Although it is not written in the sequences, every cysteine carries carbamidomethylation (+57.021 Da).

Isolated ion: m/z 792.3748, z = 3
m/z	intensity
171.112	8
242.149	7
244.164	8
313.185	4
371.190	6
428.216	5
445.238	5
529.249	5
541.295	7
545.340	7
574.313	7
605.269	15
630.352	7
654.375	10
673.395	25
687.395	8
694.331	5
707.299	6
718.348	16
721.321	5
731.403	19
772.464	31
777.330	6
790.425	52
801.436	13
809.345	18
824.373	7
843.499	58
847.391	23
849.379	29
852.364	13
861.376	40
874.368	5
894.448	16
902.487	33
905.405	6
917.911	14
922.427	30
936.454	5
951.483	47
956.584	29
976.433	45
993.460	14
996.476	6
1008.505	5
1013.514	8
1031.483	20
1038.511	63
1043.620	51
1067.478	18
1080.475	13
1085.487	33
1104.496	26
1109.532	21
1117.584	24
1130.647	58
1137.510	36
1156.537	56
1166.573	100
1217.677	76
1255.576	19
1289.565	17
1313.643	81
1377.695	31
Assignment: unidentified
Precursor neutral mass: 2374.103 Da

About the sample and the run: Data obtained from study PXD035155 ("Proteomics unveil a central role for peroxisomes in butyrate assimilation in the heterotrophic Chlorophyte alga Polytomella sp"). The sample material stems from Polytomella sp. SAG 198.80. Conditions of this sample: strain: SAG 198.80; material: cells; medium: HAP medium with acetate (1 gC/L); time: exponential growth phase. Digestion of the proteins employed trypsin. The instrument used was Q Exactive HF.